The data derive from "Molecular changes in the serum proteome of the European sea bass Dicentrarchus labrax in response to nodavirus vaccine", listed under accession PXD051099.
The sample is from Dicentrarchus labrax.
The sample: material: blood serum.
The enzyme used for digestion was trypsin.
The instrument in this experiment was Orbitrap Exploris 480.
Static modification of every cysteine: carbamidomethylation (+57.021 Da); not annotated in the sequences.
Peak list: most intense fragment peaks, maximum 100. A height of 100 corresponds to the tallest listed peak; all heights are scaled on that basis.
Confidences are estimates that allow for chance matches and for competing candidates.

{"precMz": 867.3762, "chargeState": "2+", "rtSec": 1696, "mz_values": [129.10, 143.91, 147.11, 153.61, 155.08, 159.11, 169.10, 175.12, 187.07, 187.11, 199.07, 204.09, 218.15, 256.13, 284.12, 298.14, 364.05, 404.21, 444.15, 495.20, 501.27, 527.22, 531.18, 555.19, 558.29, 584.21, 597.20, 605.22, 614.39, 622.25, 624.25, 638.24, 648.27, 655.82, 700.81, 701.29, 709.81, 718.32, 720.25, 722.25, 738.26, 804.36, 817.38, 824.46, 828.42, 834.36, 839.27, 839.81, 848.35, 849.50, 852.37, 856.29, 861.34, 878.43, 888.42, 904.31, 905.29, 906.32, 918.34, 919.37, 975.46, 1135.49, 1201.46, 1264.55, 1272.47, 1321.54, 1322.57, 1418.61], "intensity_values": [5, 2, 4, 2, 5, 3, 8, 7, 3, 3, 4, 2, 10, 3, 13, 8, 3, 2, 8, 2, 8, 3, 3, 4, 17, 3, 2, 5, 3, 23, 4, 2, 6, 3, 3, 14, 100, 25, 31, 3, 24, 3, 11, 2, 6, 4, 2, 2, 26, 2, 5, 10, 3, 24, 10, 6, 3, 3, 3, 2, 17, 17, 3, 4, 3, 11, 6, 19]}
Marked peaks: {"147.11": "y1 +K", "218.15": "y2 +A", "404.21": "y4 +GE", "501.27": "y5 +P", "558.29": "y6 +G", "718.32": "y7 +C", "817.38": "y8 +V", "888.42": "y9 +A", "975.46": "y10 +S", "1135.49": "y11 +C", "1321.54": "y13 +GE", "1418.61": "y14 +P", "709.81": "y14++", "187.11": "b2 +VS", "129.10": "y1-H2O", "701.29": "y7-NH3", "624.25": "y12-NH3++", "700.81": "y14-H2O++", "169.10": "b2-H2O", "298.14": "b3-H2O", "159.11": "a2", "155.08": "int PG", "187.07": "int GE", "284.12": "int EPG", "444.15": "int PGEC"}
Candidates:
1) VSEPGECSAVCGPGEAK, probability 99%
Modified residues: only the fixed ones
Elemental formula: C69H112N20O28S2
Calculated monoisotopic mass: 1732.7396 Da
Mass error: -1.0 ppm
Matched intensity: 56%
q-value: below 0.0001
Source protein: A disintegrin and metalloproteinase with thrombospondin motifs 13 (adamts13, A0A8C4IU10)
Protein positions: 793-809
Observed mass: 1732.738 Da